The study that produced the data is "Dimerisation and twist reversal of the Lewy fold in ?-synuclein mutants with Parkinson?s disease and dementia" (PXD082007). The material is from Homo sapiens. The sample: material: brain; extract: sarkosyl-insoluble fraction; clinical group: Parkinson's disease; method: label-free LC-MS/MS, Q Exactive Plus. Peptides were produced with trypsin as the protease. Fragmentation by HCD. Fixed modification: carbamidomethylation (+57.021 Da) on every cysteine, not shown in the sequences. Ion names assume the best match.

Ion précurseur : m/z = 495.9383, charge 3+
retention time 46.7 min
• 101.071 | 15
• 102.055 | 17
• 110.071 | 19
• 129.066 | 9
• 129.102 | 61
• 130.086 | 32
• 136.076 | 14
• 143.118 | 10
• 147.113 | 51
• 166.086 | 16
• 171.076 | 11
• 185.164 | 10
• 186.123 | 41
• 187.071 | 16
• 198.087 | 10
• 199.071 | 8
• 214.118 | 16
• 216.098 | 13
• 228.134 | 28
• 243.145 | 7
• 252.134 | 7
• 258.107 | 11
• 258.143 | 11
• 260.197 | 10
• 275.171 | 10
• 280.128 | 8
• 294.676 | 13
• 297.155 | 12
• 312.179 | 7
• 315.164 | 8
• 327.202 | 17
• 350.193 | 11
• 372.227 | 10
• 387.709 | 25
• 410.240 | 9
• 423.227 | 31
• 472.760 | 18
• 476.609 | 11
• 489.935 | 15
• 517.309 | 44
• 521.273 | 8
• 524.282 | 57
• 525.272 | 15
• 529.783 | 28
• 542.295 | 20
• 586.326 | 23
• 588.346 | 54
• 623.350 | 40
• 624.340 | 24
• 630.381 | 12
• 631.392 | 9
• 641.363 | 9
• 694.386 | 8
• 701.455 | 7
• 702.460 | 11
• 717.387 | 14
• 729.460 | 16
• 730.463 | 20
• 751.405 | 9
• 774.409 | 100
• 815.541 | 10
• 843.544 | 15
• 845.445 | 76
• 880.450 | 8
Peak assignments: y1 +K 147.11 | y2 +Q 275.17 | y5 +GGK 517.31 | y6 +A 588.35 | y6++ 294.68 | y7 +E 717.39 | y8 +G 774.41 | y8++ 387.71 | y9 +A 845.45 | y9++ 423.23 | y10++ +V 472.76 | y11++ +N 529.78 | y12++ +L 586.33 | b2 +QS 216.10 | b3 +V 315.16 | b5 +LN 542.30 | b6 +V 641.36 | y1-H2O 129.10 | y1-NH3 130.09 | y2-NH3 258.14 | y7-H2O++ 350.19 | y11-NH3++ 521.27 | b2-H2O 198.09 | b2-NH3 199.07 | b3-H2O 297.16 | b4-H2O 410.24 | b5-H2O 524.28 | b6-H2O 623.35 | b6-NH3 624.34 | b7-H2O 694.39 | b8-H2O 751.41 | b9-H2O 880.45 | a1 101.07 | precursor-H2O+++ 489.94 | AG internal 129.07 | GK internal 186.12 | GE internal 187.07 | NV internal 214.12 | LN internal 228.13 | GGK internal 243.15 | AGE internal 258.11 | VLN internal 327.20 | immonium E 102.06
Peptide: QSVLNVAGEAGGKQK, 0.99
Calculated monoisotopic mass: 1484.7947 Da | Cleavages seen: 11 of 14 | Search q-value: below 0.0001 | Protein match: Sodium-dependent neutral amino acid transporter SLC6A17 (SLC6A17, Q9H1V8) | Residues: 35-49 | Protein's organism: Homo sapiens